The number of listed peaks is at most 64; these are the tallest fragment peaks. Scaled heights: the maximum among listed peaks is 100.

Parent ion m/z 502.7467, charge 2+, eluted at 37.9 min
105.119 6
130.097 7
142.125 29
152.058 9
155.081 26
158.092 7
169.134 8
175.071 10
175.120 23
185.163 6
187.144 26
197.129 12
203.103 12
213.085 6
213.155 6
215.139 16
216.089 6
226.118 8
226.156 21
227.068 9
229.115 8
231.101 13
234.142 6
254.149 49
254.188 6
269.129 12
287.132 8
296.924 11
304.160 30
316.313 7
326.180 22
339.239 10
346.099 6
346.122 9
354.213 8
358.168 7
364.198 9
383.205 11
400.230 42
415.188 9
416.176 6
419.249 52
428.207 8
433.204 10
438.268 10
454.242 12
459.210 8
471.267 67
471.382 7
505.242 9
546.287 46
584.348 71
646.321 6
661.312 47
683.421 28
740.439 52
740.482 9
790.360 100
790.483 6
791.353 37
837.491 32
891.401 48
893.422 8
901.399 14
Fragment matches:
y1 +R	175.120
y2 +E	304.160
y3 +E	433.204
y4 +L	546.287
y5 +D	661.312
y6 +E	790.360
y7 +T	891.401
b2 +LT	215.139
b4 +ED	459.210
y1-NH3	158.092
y2-NH3	287.132
y3-H2O	415.188
y3-NH3	416.176
b2-H2O	197.129
a2	187.144
TED internal	346.122
Rank 1: LTEDLEER
ID confidence: near certain, 99%
Calculated monoisotopic mass: 1003.4822 Da
Explained intensity: 33%
Cleavages seen: 7 of 7
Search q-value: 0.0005
Species: Chlamydomonas reinhardtii
Order taken from the database: none

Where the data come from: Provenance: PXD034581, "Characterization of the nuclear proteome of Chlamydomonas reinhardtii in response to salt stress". The sample derives from Chlamydomonas reinhardtii. Nuclei isolated and nuclear proteins extracted (CelLytic PN kit); DTT reduction, iodoacetamide alkylation, trypsin digestion, C18 STAGE-tip desalting; nanoLC (Acquity, BEH130 C18, 85 min gradient) with CaptiveSpray on a Q-TOF maXis 3G, LC-MS/MS. The sample: strain: CC-503 cw92 mt+; material: cells; extract: nuclear proteins; medium: TAP medium; time: 24 h. The peptides result from digestion with trypsin. Instrument used: maXis.